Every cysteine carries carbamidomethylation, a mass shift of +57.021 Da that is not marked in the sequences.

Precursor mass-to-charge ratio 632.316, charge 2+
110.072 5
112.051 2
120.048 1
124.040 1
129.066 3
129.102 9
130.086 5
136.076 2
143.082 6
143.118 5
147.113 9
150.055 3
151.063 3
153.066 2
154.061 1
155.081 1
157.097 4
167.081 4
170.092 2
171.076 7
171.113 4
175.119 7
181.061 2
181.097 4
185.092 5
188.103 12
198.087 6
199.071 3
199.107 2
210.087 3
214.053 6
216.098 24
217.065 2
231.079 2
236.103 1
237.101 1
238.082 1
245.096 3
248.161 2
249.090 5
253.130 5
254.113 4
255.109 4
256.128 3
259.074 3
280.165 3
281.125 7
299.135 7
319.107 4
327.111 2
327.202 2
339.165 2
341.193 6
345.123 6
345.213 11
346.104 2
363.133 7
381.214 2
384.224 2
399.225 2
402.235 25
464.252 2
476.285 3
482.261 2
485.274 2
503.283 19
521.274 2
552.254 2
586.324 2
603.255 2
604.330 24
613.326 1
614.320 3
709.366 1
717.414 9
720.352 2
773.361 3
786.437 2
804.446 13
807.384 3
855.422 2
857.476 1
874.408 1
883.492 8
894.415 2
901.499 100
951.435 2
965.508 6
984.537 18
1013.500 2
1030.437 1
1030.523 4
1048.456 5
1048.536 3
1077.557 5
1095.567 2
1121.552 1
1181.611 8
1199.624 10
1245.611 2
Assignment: NTM[Oxidation]PSITTGPTK
P(correct): 99%
PTMs: oxidation on M3; Elemental formula: C52H90N14O20S; Intensity explained: 67%; Bonds covered: 10 of 11; Precursor neutral mass: 1262.617 Da
Annotation:
- y1, 147.113
- y2, 248.161
- y3, 345.213
- y4, 402.235
- y5, 503.283
- y6, 604.330
- y7, 717.414
- y8, 804.446
- y9, 901.499
- y10, 1048.536
- b2, 216.098
- b3, 363.133
- y1-H2O, 129.102
- y1-NH3, 130.086
- y3-H2O, 327.202
- y4-H2O, 384.224
- y5-H2O, 485.274
- y6-H2O, 586.324
- y8-H2O, 786.437
- y9-H2O, 883.492
- y10-CH4SO, 984.537
- y10-H2O, 1030.523
- b2-H2O, 198.087
- b2-NH3, 199.071
- b3-CH4SO, 299.135
- b3-H2O, 345.123
- b3-NH3, 346.104
- b9-CH4SO, 855.422
- a2, 188.103
- internal-GP, 155.081
- internal-PS-CO, 157.097
- internal-PS-H2O, 167.081
- internal-PT-CO, 171.113
- internal-PT-H2O, 181.097
- internal-PS, 185.092
- internal-PT, 199.107
- internal-TM[Oxidation]-H2O, 231.079
- internal-M[Oxidation]P, 245.096
- internal-TM[Oxidation], 249.090
- internal-TGP, 256.128
- internal-PSIT, 399.225

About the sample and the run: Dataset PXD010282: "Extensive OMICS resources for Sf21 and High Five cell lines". The study's record names Spodoptera frugiperda and Trichoplusia ni. Recorded for this sample: strain: Sf21; material: cells; extract: tryptic peptides, high pH reversed-phase prefractionated; method: MaxQuant Andromeda peak list, HCD FTMS. Proteolysis: trypsin. Multiply charged fragments may be listed at their singly charged m/z, since the data were charge-deconvoluted.